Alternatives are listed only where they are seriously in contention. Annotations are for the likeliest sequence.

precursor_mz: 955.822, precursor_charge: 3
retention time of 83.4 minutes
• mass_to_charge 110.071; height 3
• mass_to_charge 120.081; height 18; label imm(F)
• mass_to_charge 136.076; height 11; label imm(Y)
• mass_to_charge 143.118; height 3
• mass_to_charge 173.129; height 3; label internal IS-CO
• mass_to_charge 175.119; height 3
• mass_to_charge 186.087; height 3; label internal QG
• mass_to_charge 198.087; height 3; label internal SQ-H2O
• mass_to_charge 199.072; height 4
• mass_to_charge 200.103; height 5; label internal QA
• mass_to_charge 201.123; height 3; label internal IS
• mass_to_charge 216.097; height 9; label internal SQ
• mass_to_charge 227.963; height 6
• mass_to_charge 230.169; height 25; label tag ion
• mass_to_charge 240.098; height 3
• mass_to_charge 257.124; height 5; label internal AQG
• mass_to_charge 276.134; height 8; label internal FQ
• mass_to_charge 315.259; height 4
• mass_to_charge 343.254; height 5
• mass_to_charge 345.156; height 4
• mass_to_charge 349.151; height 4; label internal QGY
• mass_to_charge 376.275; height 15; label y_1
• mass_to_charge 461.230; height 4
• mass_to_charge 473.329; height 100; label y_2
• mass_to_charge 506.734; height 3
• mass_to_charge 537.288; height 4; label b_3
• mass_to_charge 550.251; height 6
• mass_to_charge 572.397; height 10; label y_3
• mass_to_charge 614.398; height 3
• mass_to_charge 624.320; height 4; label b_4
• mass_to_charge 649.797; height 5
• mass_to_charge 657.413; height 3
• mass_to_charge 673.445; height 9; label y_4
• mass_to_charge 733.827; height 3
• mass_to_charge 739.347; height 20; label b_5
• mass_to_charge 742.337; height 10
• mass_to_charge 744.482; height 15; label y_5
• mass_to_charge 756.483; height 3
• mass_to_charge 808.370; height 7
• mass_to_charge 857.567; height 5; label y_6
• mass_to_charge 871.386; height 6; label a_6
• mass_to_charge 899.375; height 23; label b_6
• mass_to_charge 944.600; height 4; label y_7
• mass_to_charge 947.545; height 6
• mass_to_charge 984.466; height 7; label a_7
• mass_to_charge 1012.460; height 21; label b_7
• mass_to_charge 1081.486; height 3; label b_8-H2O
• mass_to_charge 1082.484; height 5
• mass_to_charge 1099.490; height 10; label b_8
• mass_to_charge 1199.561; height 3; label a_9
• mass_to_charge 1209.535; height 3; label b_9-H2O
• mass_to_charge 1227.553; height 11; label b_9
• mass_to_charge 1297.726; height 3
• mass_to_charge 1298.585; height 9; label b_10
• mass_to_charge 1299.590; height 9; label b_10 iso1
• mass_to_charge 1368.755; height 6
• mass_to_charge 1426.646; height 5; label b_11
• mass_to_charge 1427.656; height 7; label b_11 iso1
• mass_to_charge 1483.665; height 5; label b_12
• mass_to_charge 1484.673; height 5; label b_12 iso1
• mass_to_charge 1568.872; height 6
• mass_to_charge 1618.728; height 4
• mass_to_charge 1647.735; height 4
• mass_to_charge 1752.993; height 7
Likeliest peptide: [+229.1629]-YGSSDC[+57.0215]ISQAQGYFQSLATVPK[+229.1629] - high
Chemical formula: C121[13C]8H199N29[15N]2O40S; From protein: Aminopeptidase (Dmel\CG31198, Q8IN25); Position in protein: 720-741; Organism: Drosophila melanogaster; Stretches of unproven order: Y1-S3, Y13-Q15

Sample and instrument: Biological source: Drosophila melanogaster. Sample details: material: embryos; time: 18-24 h after egg laying; extract: anti-HA immunoprecipitation; mixed conditions: BRWD3-HA IP and Oregon-R control IP, 3 replicates each. Protease used: trypsin. Run on Orbitrap Fusion, fragmented with HCD.